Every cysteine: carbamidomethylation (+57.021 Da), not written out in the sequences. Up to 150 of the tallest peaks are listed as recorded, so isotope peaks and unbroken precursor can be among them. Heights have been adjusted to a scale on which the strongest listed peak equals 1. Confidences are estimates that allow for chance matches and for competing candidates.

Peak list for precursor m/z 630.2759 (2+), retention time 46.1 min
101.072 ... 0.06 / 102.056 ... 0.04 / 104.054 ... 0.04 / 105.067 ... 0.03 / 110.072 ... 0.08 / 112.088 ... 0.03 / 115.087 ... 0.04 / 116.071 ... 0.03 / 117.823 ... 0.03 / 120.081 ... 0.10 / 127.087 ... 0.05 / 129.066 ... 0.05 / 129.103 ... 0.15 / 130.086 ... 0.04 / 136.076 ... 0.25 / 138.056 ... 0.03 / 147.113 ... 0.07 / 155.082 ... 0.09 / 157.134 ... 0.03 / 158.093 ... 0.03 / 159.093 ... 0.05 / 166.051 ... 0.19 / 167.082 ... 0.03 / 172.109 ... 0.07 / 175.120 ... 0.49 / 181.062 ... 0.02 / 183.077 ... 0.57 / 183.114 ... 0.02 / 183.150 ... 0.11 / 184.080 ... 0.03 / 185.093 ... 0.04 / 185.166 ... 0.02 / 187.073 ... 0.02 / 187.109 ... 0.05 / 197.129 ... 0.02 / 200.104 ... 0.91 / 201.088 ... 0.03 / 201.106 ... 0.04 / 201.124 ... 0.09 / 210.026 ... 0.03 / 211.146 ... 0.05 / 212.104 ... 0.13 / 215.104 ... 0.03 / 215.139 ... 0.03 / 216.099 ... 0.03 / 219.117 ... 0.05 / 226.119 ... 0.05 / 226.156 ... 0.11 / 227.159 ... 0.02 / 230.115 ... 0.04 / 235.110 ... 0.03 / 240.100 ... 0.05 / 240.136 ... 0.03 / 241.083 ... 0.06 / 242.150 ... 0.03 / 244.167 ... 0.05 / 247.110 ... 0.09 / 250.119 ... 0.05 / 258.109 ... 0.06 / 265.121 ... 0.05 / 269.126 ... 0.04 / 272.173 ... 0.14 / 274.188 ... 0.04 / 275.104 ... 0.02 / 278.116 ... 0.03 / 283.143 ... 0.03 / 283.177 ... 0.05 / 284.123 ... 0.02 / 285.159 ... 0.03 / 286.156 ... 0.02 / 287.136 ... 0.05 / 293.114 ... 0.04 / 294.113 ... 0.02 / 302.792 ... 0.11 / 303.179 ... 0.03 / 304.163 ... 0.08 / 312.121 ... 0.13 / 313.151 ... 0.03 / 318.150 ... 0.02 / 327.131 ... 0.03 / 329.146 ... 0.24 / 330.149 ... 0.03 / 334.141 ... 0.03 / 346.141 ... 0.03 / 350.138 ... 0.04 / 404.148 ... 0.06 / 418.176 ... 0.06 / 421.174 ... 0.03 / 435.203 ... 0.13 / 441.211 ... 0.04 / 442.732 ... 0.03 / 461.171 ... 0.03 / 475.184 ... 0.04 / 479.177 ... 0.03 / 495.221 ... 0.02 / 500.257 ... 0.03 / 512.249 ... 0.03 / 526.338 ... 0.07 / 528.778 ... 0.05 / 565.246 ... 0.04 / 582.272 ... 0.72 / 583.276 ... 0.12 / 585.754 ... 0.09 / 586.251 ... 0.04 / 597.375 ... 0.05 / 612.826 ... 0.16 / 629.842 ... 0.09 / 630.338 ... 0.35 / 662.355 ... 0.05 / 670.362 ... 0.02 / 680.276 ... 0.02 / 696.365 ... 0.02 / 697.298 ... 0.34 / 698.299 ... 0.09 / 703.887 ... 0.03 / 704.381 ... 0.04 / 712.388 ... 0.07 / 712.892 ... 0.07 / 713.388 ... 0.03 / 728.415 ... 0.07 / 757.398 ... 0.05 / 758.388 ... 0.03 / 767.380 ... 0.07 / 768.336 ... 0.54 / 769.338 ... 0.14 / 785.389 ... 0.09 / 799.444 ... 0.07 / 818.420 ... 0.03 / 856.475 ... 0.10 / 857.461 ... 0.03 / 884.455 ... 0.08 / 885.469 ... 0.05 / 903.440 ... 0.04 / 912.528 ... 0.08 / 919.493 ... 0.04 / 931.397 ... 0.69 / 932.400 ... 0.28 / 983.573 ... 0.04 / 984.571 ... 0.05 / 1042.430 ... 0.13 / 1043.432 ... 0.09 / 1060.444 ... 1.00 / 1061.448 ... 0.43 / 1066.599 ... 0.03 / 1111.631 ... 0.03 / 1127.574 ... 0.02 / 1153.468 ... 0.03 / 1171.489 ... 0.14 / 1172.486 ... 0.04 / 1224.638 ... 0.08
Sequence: AQEYADFMER (confidence 99%)
Calculated monoisotopic mass: 1258.5288 Da
Error: +6.7 ppm
Explained intensity: 61%
Bonds covered: 8 of 9
Precursor neutral mass: 1258.537 Da
Peak labels:
mz,ion
1060.444,y8
200.104,b2
582.272,y4
931.397,y7
183.077,b2-NH3
768.336,y6
175.120,y1
1061.448,y8 iso1
697.298,y5
932.400,y7 iso1
136.076,imm Y
329.146,b3
769.338,y6 iso1
1042.430,y8-H2O
312.121,b3-NH3
435.203,y3
583.276,y4 iso1
120.081,imm F
585.754,y9-H2O²⁺
698.299,y5 iso1
1043.432,y8-H2O iso1
304.163,y2
172.109,a2
258.109,internal QE
101.072,imm Q
418.176,y3-NH3
240.100,internal QE-H2O
287.136,y2-NH3
265.121,internal EY-CO
565.246,y4-NH3
102.056,imm E
201.106,b2 iso1
586.251,y9-H2O²⁺ iso1
350.138,internal YAD
293.114,internal EY
230.115,internal QE-CO
104.054,imm M
475.184,b4-NH3
158.093,y1-NH3
334.141,internal ADF
235.110,internal YA
421.174,internal QEY
479.177,internal EYAD
184.080,b2-NH3 iso1
330.149,b3 iso1
112.088,imm R-NH3
187.073,internal AD
286.156,y2-H2O
680.276,y5-NH3
275.104,internal EY-H2O

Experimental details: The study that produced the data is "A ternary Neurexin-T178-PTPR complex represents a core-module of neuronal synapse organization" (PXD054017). The study covers Mus musculus and Rattus norvegicus. The digesting enzyme was trypsin. The experiment used HCD for fragmentation.